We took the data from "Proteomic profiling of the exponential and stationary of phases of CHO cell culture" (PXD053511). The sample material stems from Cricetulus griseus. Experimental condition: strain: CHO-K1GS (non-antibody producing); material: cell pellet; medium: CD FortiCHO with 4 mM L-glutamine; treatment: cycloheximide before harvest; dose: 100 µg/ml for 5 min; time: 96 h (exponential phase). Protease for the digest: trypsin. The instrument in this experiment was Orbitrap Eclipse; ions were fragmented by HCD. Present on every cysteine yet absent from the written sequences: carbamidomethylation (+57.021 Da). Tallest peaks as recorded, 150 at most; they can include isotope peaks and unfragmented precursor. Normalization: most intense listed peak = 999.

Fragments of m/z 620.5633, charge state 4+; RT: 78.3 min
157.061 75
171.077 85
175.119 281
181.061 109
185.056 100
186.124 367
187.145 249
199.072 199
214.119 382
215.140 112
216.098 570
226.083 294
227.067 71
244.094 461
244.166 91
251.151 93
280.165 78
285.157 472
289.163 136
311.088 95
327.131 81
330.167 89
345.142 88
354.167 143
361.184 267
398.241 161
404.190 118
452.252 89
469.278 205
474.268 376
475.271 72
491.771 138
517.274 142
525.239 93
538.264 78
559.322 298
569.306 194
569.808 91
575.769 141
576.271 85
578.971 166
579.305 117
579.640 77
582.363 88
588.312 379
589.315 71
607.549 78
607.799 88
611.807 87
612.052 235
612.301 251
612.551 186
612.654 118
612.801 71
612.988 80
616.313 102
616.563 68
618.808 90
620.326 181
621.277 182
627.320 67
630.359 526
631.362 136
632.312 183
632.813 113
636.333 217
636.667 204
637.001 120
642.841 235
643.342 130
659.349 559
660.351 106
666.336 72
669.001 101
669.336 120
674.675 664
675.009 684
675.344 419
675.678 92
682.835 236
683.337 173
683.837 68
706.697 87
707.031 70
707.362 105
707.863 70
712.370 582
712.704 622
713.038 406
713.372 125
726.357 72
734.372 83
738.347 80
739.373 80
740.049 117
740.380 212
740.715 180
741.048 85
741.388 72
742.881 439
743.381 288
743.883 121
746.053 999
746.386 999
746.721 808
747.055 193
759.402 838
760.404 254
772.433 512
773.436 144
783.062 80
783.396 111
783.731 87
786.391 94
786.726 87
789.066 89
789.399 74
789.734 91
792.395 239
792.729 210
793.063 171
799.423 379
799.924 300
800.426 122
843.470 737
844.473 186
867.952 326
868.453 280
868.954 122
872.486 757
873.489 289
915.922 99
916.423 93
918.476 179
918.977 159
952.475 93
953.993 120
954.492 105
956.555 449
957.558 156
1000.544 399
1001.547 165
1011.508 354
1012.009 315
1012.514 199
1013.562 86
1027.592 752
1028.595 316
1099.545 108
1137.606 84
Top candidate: NETLDATHLAEFHQIEGVIADR
Est. probability: 0.99
Modified residues: none
Formula: C107H167N31O37
Monoisotopic mass: 2478.2139 Da
Backbone bonds with an ion: 19 of 21
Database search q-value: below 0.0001
Taxon: Cricetulus griseus
Observed mass: 2478.224 Da
Stretches of unproven order: G17-V18, A20-D21
Fragment matches: 175.119 = y1 | 361.184 = y3 | 474.268 = y4 | 630.359 = y6 | 759.402 = y7 | 872.486 = y8 | 1000.544 = y9 | 1137.606 = y10 | 569.306 = y10(2+) | 642.841 = y11(2+) | 707.362 = y12(2+) | 742.881 = y13(2+) | 799.423 = y14(2+) | 867.952 = y15(2+) | 578.971 = y15(3+) | 918.476 = y16(2+) | 612.654 = y16(3+) | 953.993 = y17(2+) | 636.333 = y17(3+) | 1011.508 = y18(2+) | 674.675 = y18(3+) | 712.370 = y19(3+) | 746.053 = y20(3+) | 789.066 = y21(3+) | 244.094 = b2 | 345.142 = b3 | 491.771 = y9-H2O(2+) | 734.372 = y13-NH3(2+) | 226.083 = b2-H2O | 227.067 = b2-NH3 | 327.131 = b3-H2O | 216.098 = a2 | 187.145 = TL-CO internal | 215.140 = TL internal | 251.151 = HL internal | 330.167 = TLD internal | 475.271 = y4 isotope | 569.808 = y10(2+) isotope | 579.305 = y15(3+) isotope | 579.640 = y15(3+) 2nd isotope | 612.988 = y16(3+) isotope | 631.362 = y6 isotope | 636.667 = y17(3+) isotope | 637.001 = y17(3+) 2nd isotope | 643.342 = y11(2+) isotope | 675.009 = y18(3+) isotope | 675.344 = y18(3+) 2nd isotope | 675.678 = y18(3+) 3rd isotope | 707.863 = y12(2+) isotope | 712.704 = y19(3+) isotope | 713.038 = y19(3+) 2nd isotope | 713.372 = y19(3+) 3rd isotope | 743.381 = y13(2+) isotope | 743.883 = y13(2+) 2nd isotope | 746.386 = y20(3+) isotope | 746.721 = y20(3+) 2nd isotope | 747.055 = y20(3+) 3rd isotope | 760.404 = y7 isotope | 789.399 = y21(3+) isotope | 789.734 = y21(3+) 2nd isotope | 799.924 = y14(2+) isotope | 800.426 = y14(2+) 2nd isotope | 868.453 = y15(2+) isotope | 868.954 = y15(2+) 2nd isotope | 873.489 = y8 isotope | 918.977 = y16(2+) isotope | 954.492 = y17(2+) isotope | 1001.547 = y9 isotope | 1012.009 = y18(2+) isotope | 1012.514 = y18(2+) 2nd isotope
Further peaks fit a co-eluting peptide: NVALALAALDGGR, charge 2, m/z 620.86; its peaks: 214.119 = b2 | 285.157 = b3 | 289.163 = y3 | 398.241 = b4 | 404.190 = y4 | 469.278 = b5 | 517.274 = y5 | 582.363 = b6 | 588.312 = y6 | 659.349 = y7 | 772.433 = y8 | 843.470 = y9 | 956.555 = y10 | 1027.592 = y11